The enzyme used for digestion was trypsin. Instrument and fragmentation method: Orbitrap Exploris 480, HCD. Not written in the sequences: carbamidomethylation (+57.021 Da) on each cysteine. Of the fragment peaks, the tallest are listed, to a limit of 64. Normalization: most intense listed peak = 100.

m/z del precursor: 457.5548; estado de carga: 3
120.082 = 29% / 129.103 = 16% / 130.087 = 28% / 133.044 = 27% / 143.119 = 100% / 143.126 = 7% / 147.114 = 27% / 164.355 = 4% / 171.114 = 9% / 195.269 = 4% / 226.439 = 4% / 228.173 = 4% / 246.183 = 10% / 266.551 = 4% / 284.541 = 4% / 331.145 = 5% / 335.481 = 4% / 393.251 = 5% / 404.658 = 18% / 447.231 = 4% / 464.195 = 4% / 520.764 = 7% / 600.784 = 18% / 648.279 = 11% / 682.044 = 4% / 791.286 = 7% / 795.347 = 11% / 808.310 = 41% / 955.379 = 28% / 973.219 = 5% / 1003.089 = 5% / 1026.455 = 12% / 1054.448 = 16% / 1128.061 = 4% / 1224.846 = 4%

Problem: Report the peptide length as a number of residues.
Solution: The peptide is 11 residues long.

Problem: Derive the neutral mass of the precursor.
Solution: 1369.643 Da. Working: subtract the proton mass 1.00728 from the m/z, then multiply by 3.

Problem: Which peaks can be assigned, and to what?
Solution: [(147.114, "y1"), (246.183, "y2"), (393.251, "y3"), (447.231, "y7^2"), (520.764, "y8^2"), (600.784, "y9^2"), (171.114, "b2"), (331.145, "b3"), (129.103, "y1-H2O"), (130.087, "y1-NH3"), (228.173, "y2-H2O"), (143.119, "a2"), (120.082, "immonium F"), (133.044, "immonium C(cam)")]

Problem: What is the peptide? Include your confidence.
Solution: GLCFDRNDFVK (very high, 99%)